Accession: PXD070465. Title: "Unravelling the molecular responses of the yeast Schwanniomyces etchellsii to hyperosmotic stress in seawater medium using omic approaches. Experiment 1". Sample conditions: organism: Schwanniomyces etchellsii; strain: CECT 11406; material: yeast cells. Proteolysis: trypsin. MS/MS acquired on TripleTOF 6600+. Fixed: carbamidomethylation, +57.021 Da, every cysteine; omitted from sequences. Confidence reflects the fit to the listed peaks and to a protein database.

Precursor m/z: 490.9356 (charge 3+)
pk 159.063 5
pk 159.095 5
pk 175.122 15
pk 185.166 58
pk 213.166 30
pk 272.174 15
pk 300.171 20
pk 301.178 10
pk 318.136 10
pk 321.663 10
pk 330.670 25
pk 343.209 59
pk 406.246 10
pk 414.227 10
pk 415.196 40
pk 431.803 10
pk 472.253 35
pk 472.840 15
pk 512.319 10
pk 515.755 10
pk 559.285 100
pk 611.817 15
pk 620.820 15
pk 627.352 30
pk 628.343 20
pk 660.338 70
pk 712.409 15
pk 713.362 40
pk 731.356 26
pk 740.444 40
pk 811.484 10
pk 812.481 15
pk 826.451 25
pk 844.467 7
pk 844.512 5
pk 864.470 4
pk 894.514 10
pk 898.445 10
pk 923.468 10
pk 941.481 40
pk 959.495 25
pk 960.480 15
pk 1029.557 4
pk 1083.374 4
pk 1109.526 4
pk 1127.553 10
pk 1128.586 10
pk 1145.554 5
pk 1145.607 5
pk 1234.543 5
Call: LVIWDLATSEPAR [0.99]
Modifications: none; Matched intensity: 75%; Backbone bonds with an ion: 9 of 12; Neutral mass: 1469.785 Da
Identified fragments:
y1	175.122
y3	343.209
y4	472.253
y5	559.285
y6	660.338
y6²⁺	330.670
y7	731.356
y8	844.467
y9	959.495
y10	1145.554
b4	512.319
b5	627.352
b6	740.444
b7	811.484
b10	1128.586
y6-H2O²⁺	321.663
y7-H2O	713.362
y8-H2O	826.451
y9-H2O	941.481
y10-H2O	1127.553
y11-H2O²⁺	620.820
b8-H2O	894.514
a2	185.166
internal IW-CO	272.174
internal IW	300.171
internal IWD	415.196